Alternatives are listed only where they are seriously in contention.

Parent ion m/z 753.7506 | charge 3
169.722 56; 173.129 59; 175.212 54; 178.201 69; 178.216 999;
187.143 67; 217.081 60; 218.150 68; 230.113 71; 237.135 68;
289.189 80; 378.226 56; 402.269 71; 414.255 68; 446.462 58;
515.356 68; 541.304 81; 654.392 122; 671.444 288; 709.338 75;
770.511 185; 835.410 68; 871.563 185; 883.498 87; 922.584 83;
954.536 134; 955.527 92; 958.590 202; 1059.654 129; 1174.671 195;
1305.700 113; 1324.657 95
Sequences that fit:
1) K[GG]AVQLTQAMDTSTVGVLLAAK, 0.99
Mods: a diglycine remnant of ubiquitin on K1
Chemical formula: C97H171N27O32S
Precursor mass error: -0.2 ppm
Explained intensity: 53%
Bonds covered: 15 of 20
Protein: Protein transport protein Sec31A (SEC31A, O94979)
Taxon: Homo sapiens
Order not fixed by the main ion series: K1-Q4, G15-V16, A20-K21
Fragment matches: 217.081: internal-DT, 218.150: y2, 230.113: internal-TQ, 289.189: y3, 378.226: b6^2+, 402.269: y4, 515.356: y5, 541.304: b4, 654.392: b5, 671.444: y7, 770.511: y8, 871.563: y9, 883.498: b7, 954.536: b8, 958.590: y10, 1059.654: y11, 1174.671: y12, 1305.700: y13

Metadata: In terms of species, the sample is from Homo sapiens. The protein sample was treated with trypsin for digestion. The fragmentation method was HCD, and the measurements were made on Orbitrap Fusion Lumos.